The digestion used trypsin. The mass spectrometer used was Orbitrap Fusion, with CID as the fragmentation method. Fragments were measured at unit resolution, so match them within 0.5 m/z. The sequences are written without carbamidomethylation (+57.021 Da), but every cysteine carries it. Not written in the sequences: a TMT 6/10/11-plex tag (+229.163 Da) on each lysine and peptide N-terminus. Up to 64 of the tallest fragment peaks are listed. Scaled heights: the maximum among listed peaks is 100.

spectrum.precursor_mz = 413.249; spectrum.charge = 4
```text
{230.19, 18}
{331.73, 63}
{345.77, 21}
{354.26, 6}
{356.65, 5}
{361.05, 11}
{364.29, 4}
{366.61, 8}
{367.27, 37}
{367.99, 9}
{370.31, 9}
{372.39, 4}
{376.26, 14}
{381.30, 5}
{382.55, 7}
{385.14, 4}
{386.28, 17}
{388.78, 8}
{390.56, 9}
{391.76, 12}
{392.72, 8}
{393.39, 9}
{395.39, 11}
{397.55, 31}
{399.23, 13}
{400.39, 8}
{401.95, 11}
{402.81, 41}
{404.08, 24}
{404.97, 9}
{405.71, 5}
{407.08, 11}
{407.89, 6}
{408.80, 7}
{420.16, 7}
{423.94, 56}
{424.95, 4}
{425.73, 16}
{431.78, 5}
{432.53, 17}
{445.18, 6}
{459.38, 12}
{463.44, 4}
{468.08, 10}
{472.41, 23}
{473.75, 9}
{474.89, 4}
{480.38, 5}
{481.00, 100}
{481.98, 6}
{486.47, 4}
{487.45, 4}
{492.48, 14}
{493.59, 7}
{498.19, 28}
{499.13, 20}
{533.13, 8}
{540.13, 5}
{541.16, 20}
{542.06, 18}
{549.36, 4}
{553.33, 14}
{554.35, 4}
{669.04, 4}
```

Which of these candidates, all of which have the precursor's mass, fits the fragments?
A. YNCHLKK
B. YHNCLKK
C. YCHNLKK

It's C: YCHNLKK. Ion types: b and y; matched: 9 for A, 8 for B and 13 for C.

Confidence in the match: very strong
Explained peaks:
y1 376.26
y3++ 423.94
y4++ 481.00
y5++ 549.36
b2 553.33
b3++ 345.77
b4++ 402.81
b5++ 459.38
b2 13C 554.35